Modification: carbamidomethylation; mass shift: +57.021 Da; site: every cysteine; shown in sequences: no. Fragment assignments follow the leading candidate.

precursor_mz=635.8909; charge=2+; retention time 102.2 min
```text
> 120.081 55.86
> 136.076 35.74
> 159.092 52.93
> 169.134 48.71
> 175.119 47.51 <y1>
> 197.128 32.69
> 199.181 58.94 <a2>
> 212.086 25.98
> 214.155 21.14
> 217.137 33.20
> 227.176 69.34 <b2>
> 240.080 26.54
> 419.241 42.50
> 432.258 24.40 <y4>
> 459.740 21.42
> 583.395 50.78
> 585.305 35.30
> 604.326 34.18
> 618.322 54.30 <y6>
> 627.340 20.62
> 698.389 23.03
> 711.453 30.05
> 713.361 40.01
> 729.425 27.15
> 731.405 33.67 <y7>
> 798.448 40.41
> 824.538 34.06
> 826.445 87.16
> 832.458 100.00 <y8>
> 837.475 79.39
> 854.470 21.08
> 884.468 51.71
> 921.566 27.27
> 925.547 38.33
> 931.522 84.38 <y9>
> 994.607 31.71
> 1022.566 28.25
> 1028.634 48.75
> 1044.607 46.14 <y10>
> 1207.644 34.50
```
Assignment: LLIVTLADVASR
Estimated confidence: very high
Modified residues: none
Chemical formula: C57H103N15O17
Error: +1.3 ppm
Intensity explained: 31%
Cleavages seen: 7 of 11
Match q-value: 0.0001
From protein: Probable peptidase (Rv0457c, O07178)
Measured neutral mass: 1269.767 Da

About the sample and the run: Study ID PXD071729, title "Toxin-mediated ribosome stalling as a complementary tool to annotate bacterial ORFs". In terms of species, the sample is from Mycobacterium tuberculosis H37Rv. Digested with trypsin. What were the spectra measured on? Orbitrap Eclipse.